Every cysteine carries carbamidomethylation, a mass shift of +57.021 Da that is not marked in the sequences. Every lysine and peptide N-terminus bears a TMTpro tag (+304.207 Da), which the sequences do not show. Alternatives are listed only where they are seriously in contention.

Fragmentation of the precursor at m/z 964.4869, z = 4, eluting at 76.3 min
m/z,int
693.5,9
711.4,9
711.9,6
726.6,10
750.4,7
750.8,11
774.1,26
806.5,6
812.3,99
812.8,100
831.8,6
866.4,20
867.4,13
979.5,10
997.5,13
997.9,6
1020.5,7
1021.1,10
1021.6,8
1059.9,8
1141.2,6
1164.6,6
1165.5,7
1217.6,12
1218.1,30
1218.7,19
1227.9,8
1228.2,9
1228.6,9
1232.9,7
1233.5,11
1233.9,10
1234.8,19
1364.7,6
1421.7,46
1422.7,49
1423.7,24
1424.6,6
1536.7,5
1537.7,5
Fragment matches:
  812.3 b(17)^3+
  1422.7 y(13) M+1
  1421.7 y(13)
  1218.1 b(17)^2+
  774.1 b(16)^3+
  866.4 y(8)
  997.5 b(22)^3+
  867.4 y(8) M+1
  979.5 y(9)
  711.4 y(13)^2+
  693.5 b(3)
  1227.9 b(29)^3+
  750.4 b(15)^3+
  1020.5 b(13)^2+
  1364.7 b(10)
  1164.6 y(11)
  1537.7 y(14) M+1
  1536.7 y(14)
Potential peptides:
1. FLQVEGASIDKQDHAADPCGQIGETAAFDR (0.90)
Modifications: only the fixed ones; Precursor error: -0.1 ppm; Share of listed intensity explained: 55%; Taxon: Streptomyces formicae; Observed mass: 3853.918 Da; Order not shown by the fragments: F1-Q3, V4-D10, K11-D13, H14-A15, P18-C19, G20-Q21, G23-D29

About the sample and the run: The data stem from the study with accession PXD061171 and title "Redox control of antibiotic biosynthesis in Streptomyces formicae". The sample material stems from Streptomyces formicae. Recorded for this sample: material: whole-cell biomass; medium: SFM agar; time: 5 days growth. enzyme=trypsin. Spectra from Orbitrap Eclipse, fragmentation method CID. Expect fragment mass errors of up to 0.5 m/z.